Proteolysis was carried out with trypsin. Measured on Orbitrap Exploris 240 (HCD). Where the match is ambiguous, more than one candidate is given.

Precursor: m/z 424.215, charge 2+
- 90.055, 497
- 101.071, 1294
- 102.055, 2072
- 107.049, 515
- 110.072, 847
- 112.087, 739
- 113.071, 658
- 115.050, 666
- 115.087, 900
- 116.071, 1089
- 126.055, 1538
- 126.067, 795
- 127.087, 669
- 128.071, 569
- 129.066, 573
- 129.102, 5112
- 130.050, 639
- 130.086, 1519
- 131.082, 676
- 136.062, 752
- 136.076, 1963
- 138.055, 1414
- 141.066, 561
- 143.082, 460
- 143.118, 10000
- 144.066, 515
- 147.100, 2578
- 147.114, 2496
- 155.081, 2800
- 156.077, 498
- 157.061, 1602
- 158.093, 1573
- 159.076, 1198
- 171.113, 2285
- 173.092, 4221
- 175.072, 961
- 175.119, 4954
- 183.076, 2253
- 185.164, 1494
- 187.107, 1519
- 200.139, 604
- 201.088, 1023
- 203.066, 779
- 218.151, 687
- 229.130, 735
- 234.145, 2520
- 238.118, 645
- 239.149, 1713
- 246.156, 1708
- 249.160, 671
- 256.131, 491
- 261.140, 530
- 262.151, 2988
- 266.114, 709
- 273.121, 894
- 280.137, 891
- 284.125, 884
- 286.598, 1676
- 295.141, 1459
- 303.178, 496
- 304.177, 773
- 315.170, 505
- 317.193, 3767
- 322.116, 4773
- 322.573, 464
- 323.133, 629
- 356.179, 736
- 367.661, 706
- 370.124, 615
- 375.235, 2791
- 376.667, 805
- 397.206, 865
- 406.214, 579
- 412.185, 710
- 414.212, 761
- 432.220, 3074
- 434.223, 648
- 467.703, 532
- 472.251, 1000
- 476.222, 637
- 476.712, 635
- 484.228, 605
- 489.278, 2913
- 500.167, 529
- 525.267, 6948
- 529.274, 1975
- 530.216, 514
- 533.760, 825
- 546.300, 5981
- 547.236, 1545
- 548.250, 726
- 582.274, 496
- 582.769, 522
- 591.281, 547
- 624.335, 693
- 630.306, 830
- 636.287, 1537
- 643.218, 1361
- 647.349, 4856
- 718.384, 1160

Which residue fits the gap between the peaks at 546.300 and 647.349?
The peaks are 101.049 apart, matching threonine (T) with residue mass 101.048.

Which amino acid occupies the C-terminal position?
Residue: arginine (R).

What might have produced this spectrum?
EATGNLSR (confidence 90%)

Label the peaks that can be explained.
102.055 = a1 | 112.087 = imm. R-17 | 158.093 = y1-17 | 173.092 = a2 | 175.119 = y1 | 183.076 = b2-18 | 201.088 = b2 | 262.151 = y2 | 273.121 = internal TGN | 284.125 = b3-18 | 315.170 = y6-18^2 | 375.235 = y3 | 472.251 = y4-17 | 489.278 = y4 | 529.274 = y5-17 | 546.300 = y5 | 647.349 = y6 | 718.384 = y7

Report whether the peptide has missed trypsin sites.
None.